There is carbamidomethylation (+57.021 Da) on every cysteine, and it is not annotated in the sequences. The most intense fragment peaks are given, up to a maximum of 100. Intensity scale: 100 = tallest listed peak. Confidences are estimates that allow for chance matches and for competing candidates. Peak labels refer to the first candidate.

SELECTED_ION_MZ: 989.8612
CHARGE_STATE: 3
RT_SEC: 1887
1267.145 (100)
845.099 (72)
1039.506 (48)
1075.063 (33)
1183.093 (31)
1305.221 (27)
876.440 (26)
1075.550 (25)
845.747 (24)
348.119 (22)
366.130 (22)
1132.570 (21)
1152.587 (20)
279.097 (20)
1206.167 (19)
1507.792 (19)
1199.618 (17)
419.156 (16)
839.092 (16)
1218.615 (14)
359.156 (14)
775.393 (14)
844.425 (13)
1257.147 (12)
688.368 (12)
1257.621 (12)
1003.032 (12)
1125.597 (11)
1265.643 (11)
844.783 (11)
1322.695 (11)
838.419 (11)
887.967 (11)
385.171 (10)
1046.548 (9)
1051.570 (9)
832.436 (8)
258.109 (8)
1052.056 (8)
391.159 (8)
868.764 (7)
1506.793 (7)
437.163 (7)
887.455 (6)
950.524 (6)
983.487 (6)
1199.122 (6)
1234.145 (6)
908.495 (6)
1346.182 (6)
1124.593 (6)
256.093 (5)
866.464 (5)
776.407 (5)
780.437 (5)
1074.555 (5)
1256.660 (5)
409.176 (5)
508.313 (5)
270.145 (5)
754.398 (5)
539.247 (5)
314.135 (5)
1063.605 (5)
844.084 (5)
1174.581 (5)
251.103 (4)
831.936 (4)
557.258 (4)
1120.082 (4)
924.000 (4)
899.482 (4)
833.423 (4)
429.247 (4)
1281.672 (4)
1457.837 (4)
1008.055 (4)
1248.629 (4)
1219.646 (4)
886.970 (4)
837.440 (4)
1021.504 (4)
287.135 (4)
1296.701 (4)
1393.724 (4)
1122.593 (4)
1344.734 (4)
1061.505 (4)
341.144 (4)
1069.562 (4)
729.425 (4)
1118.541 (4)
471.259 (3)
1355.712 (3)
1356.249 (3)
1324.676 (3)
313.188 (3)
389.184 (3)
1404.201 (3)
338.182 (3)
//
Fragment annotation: [(429.247, "y(4)"), (688.368, "y(7)"), (775.393, "y(8)"), (876.440, "y(9)"), (1039.506, "y(10)"), (1152.587, "y(11)"), (1322.695, "y(13)"), (1393.724, "y(14)"), (1506.793, "y(15)"), (1008.055, "y(20)^2"), (1051.570, "y(21)^2"), (1206.167, "y(24)^2"), (1305.221, "y(26)^2"), (258.109, "b(3)"), (359.156, "b(4)"), (557.258, "b(6)"), (866.464, "b(9)"), (908.495, "b(19)^2"), (1219.646, "b(25)^2"), (1021.504, "y(10)-18"), (1248.629, "y(12)-17"), (838.419, "y(17)-17^2"), (886.970, "y(18)-17^2"), (950.524, "y(19)-18^2"), (1296.701, "y(26)-17^2"), (341.144, "b(4)-18"), (539.247, "b(6)-18"), (899.482, "b(19)-18^2"), (287.135, "TGQ internal"), (313.188, "SPK internal"), (508.313, "PTPLV internal")]
Proposed peptide: GAETPTPLVSPKPADLAGLIYTSGTTGQPK
Confidence: high
PTMs: none; Formula: C132H215N33O44; Cleavages seen: 15 of 29; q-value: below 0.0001; From protein: Long-chain-fatty-acid--CoA ligase (MXAN_2536, Q1D9B8); Protein positions: 156-185; Protein's organism: Myxococcus xanthus; Residues the ladder does not order: G1-E3, P5-T6, P7-V9, P11-D15, G18-L19, G24-T25, G27-K30

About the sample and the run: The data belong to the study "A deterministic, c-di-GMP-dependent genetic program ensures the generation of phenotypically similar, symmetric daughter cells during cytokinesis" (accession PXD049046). The sample comes from Myxococcus xanthus. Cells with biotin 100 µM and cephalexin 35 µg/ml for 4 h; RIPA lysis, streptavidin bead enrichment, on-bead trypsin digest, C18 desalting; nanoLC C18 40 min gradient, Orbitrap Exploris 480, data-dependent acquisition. Conditions of this sample: material: cells; treatment: biotin 100 µM and cephalexin 35 µg/ml; time: 4 h; medium: 1% CTT liquid medium; extract: streptavidin enrichment of biotinylated proteins, on-bead tryptic digest. Proteolysis was carried out with trypsin. MS2 spectra: HCD, acquired on Orbitrap Exploris 480.